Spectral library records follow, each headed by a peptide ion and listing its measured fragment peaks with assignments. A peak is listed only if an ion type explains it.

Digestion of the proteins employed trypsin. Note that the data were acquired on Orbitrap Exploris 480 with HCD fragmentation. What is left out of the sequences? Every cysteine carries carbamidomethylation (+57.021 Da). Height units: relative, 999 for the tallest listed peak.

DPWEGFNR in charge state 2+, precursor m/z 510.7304
{120.080, 244} "Imm-F"
{159.090, 842} "Imm-W"
{175.118, 366} "y1+"
{185.090, 613} "a2+"
{195.076, 65} "b2-H2O+"
{213.086, 268} "b2+"
{262.118, 93} "FN internal"
{272.134, 76} "y2-NH3+"
{284.139, 97} "PW internal"
{289.161, 63} "y2+"
{399.164, 152} "b3+"
{436.228, 144} "y3+"
{453.216, 171} "y7++"
{493.250, 878} "y4+"
{604.285, 138} "y5-H2O+"
{622.289, 999} "y5+"
{808.366, 805} "y6+"
Estimated confidence: firm